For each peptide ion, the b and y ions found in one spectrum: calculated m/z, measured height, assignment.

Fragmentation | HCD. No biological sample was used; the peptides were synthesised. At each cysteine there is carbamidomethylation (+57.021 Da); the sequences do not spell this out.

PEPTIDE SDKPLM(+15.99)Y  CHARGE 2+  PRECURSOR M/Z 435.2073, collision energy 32
> 182.081,100 = y1
> 203.066,55 = b2
> 271.153,3 = b5^2+
> 329.117,43 = y2
> 331.161,13 = b3
> 344.670,3 = b6^2+
> 428.214,10 = b4
> 442.201,6 = y3
> 539.253,31 = y4
> 541.298,100 = b5
> 667.348,37 = y5
> 688.333,16 = b6
> 782.375,10 = y6

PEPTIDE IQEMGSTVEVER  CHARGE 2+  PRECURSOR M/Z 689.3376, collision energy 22
> 175.119,2 = y1
> 242.150,62 = b2
> 304.162,5 = y2
> 371.193,37 = b3
> 403.230,4 = y3
> 502.233,7 = b4
> 532.273,9 = y4
> 559.254,2 = b5
> 568.766,2 = y10^2+
> 631.341,5 = y5
> 632.796,16 = y11^2+
> 732.389,8 = y6
> 819.421,11 = y7
> 846.403,2 = b8
> 876.442,48 = y8
> 1007.483,37 = y9
> 1136.525,100 = y10

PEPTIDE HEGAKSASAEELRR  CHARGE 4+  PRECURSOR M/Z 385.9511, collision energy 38
> 166.114,1 = y2^2+
> 175.119,88 = y1
> 222.656,55 = y3^2+
> 262.135,1 = b5^2+
> 267.109,100 = b2
> 287.177,30 = y4^2+
> 305.651,11 = b6^2+
> 324.130,64 = b3
> 331.220,4 = y2
> 341.169,1 = b7^2+
> 351.698,15 = y5^2+
> 387.217,32 = y6^2+
> 395.167,46 = b4
> 430.733,99 = y7^2+
> 444.304,6 = y3
> 456.229,1 = b13^3+
> 466.251,59 = y8^2+
> 509.767,75 = y9^2+
> 523.262,5 = b5
> 573.347,5 = y4
> 573.815,4 = y10^2+
> 702.389,3 = y5
> 773.426,3 = y6
> 860.458,3 = y7

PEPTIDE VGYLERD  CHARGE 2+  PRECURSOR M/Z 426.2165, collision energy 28
> 157.097,20 = b2
> 290.146,7 = y2
> 320.160,11 = b3
> 348.172,16 = y5^2+
> 359.698,2 = b6^2+
> 419.188,30 = y3
> 532.273,47 = y4
> 695.336,42 = y5
> 752.357,100 = y6

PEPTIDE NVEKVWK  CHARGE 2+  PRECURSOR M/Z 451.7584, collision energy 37
> 147.113,42 = y1
> 214.119,22 = b2
> 333.192,100 = y2
> 343.161,9 = b3
> 394.737,5 = y6^2+
> 432.261,34 = y3
> 471.256,1 = b4
> 560.355,21 = y4
> 570.325,10 = b5
> 689.398,58 = y5
> 788.466,7 = y6

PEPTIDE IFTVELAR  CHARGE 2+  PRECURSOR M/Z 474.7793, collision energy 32
> 175.119,7 = y1
> 246.156,2 = y2
> 261.160,13 = b2
> 359.240,10 = y3
> 362.207,3 = b3
> 488.283,22 = y4
> 587.351,21 = y5
> 688.399,100 = y6
> 835.467,31 = y7